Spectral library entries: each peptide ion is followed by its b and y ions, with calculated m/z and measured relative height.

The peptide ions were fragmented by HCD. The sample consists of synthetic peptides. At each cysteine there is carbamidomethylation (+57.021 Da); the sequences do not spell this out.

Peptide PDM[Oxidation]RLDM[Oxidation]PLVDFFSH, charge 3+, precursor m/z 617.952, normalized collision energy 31
156.077 | 73 "y1"
213.087 | 8 "b2"
243.109 | 48 "y2"
315.157 | 1 "b5^2"
360.122 | 1 "b3"
372.671 | 42 "b6^2"
376.174 | 1 "y6^2"
390.177 | 16 "y3"
446.189 | 100 "b7^2"
481.243 | 23 "y8^2"
494.715 | 29 "b8^2"
516.224 | 2 "b4"
551.257 | 32 "b9^2"
600.791 | 6 "b10^2"
612.274 | 5 "y10^2"
629.308 | 3 "b5"
652.273 | 47 "y5"
658.305 | 21 "b11^2"
731.839 | 4 "b12^2"
744.334 | 17 "b6"
751.341 | 64 "y6"
820.384 | 4 "y13^2"
864.425 | 9 "y7"
877.897 | 9 "y14^2"
891.370 | 35 "b7"
961.478 | 18 "y8"
1101.507 | 2 "b9"
1108.513 | 1 "y9"
1315.602 | 2 "b11"

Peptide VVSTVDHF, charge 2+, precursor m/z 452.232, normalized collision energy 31
199.144 | 34 "b2"
303.145 | 55 "y2"
418.172 | 28 "y3"
517.241 | 15 "y4"
618.288 | 14 "y5"
705.320 | 100 "y6"
804.389 | 20 "y7"

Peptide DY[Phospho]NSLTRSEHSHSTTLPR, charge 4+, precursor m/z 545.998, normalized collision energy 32
175.119 | 14 "y1"
272.172 | 20 "y2"
359.064 | 33 "b2"
385.256 | 11 "y3"
406.225 | 31 "y7^2"
449.741 | 21 "y8^2"
469.908 | 11 "y12^3"
473.107 | 9 "b3"
486.303 | 35 "y4"
503.590 | 27 "y13^3"
518.270 | 23 "y9^2"
541.285 | 31 "y14^3"
560.139 | 5 "b4"
570.296 | 66 "y15^3"
587.351 | 52 "y5"
608.310 | 100 "y16^3"
626.307 | 9 "y11^2"
642.256 | 8 "b10^2"
674.383 | 91 "y6"
689.320 | 25 "y17^3"
704.358 | 8 "y12^2"
754.882 | 9 "y13^2"
811.442 | 19 "y7"
898.474 | 11 "y8"

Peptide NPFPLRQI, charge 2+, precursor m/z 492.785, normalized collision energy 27
132.102 | 1 "y1"
212.103 | 9 "b2"
313.703 | 16 "y5^2"
359.171 | 18 "b3"
387.237 | 10 "y6^2"
416.262 | 4 "y3"
435.763 | 10 "y7^2"
529.346 | 6 "y4"
626.398 | 100 "y5"
773.467 | 16 "y6"
870.520 | 2 "y7"

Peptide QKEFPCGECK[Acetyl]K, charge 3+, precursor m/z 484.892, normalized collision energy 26
147.113 | 16 "y1"
315.666 | 11 "b5^2"
317.218 | 8 "y2"
332.160 | 7 "y5^2"
386.203 | 2 "b3"
395.681 | 5 "b6^2"
412.175 | 2 "y6^2"
460.702 | 59 "y7^2"
477.249 | 31 "y3"
533.272 | 9 "b4"
534.236 | 2 "y8^2"
606.292 | 16 "y4"
630.325 | 11 "b5"
662.805 | 8 "y10^2"
663.313 | 100 "y5"
823.344 | 30 "y6"
920.396 | 14 "y7"
1136.450 | 1 "b9"

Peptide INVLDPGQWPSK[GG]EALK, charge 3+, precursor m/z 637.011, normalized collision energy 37
147.113 | 14 "y1"
228.134 | 64 "b2"
260.197 | 6 "y2"
327.203 | 21 "b3"
331.234 | 7 "y3"
440.287 | 2 "b4"
443.753 | 14 "y7^2"
460.277 | 7 "y4"
536.793 | 3 "y8^2"
555.314 | 9 "b5"
629.333 | 3 "y10^2"
677.859 | 19 "y11^2"
702.414 | 8 "y5"
709.388 | 2 "b7"
735.373 | 1 "y12^2"
789.446 | 16 "y6"
837.446 | 5 "b8"
886.499 | 100 "y7"
1072.579 | 23 "y8"
1200.637 | 2 "y9"
1257.659 | 5 "y10"
1354.711 | 10 "y11"
1469.738 | 1 "y12"

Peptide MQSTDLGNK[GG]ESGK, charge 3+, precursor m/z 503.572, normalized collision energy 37
147.113 | 20 "y1"
204.134 | 29 "y2"
260.106 | 50 "b2"
291.166 | 66 "y3"
331.677 | 3 "y5^2"
347.138 | 11 "b3"
388.698 | 7 "y6^2"
420.209 | 51 "y4"
448.186 | 2 "b4"
473.751 | 8 "y8^2"
531.265 | 2 "y9^2"
563.213 | 21 "b5"
581.789 | 2 "y10^2"
662.347 | 40 "y5"
776.390 | 43 "y6"
833.411 | 100 "y7"
946.495 | 23 "y8"
1061.522 | 18 "y9"
1162.570 | 6 "y10"
1249.602 | 3 "y11"